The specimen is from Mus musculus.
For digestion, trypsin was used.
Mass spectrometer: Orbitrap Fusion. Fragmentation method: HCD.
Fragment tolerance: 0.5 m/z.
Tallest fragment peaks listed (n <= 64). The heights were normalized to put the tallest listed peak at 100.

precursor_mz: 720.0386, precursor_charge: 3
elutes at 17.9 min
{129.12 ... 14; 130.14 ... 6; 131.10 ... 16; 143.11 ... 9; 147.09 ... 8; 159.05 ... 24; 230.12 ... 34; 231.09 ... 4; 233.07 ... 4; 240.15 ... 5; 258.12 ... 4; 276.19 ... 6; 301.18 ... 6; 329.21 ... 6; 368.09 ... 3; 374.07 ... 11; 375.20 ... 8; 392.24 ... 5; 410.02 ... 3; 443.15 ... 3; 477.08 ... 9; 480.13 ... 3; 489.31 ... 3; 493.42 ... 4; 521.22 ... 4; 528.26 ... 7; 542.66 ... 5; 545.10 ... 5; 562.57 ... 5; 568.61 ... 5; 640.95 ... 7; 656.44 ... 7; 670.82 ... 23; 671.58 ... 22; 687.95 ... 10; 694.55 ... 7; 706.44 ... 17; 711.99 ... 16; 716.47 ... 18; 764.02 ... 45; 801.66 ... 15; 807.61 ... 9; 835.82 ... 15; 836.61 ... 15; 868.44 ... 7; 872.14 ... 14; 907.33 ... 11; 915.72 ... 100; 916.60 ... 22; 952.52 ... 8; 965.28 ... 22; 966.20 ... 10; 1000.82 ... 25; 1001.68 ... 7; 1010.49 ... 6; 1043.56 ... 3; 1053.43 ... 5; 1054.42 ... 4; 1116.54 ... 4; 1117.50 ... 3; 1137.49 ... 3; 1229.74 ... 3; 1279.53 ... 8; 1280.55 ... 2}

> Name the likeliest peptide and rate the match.
SAAVSEQQQLEQKNLEVEK
ID confidence: 99%

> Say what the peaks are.
129.12 (y1-H2O) | 131.10 (a2) | 147.09 (y1) | 159.05 (b2) | 230.12 (b3) | 258.12 (y2-H2O) | 276.19 (y2) | 301.18 (a4) | 329.21 (b4) | 545.10 (b6) | 670.82 (y11-NH3^2+ or y11-H2O^2+) | 807.61 (y13^2+) | 872.14 (y14^2+) | 915.72 (y15^2+) | 965.28 (y16^2+) | 1000.82 (y17^2+) | 1116.54 (y9) | 1117.50 (y9 13C) | 1229.74 (y10)

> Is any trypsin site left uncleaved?
It contains 1, located after K13.

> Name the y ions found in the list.
y1, y2, y9, y10, y13, y14, y15, y16 and y17.

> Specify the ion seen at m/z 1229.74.
m/z 1229.74, ion y10, the last 10 residues (LEQKNLEVEK), charge 1+.